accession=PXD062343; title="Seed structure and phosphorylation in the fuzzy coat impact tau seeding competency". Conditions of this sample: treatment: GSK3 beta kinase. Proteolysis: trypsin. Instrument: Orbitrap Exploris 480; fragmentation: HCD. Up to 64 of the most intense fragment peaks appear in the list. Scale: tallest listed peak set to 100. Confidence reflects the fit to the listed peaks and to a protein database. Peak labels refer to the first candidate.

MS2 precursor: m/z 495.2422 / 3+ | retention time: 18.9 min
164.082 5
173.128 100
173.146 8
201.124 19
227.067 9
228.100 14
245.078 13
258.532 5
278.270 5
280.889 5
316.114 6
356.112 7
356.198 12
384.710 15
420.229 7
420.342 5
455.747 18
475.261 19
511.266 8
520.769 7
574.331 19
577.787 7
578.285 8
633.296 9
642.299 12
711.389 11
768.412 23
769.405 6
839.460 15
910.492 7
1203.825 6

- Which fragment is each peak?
  475.261 (y4) | 574.331 (y5 +V) | 711.389 (y6 +H) | 356.198 (y6++) | 768.412 (y7 +G) | 384.710 (y7++) | 839.460 (y8 +A) | 420.229 (y8++) | 910.492 (y9 +A) | 455.747 (y9++) | 577.787 (y11++ +DE) | 642.299 (y12++ +E) | 201.124 (b2 +SL) | 511.266 (y10-H2O++) | 633.296 (y12-H2O++) | 173.128 (a2) | 227.067 (int(ED-H2O)) | 245.078 (int(ED)) | 316.114 (int(DEA)) | 578.285 (y11++ M+1)

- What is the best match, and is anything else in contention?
  SLEDEAAGHVTQAR [very high]

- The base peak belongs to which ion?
  That's a2 at m/z 173.128, in other words the first 2 residues (SL), charge 1+, minus CO.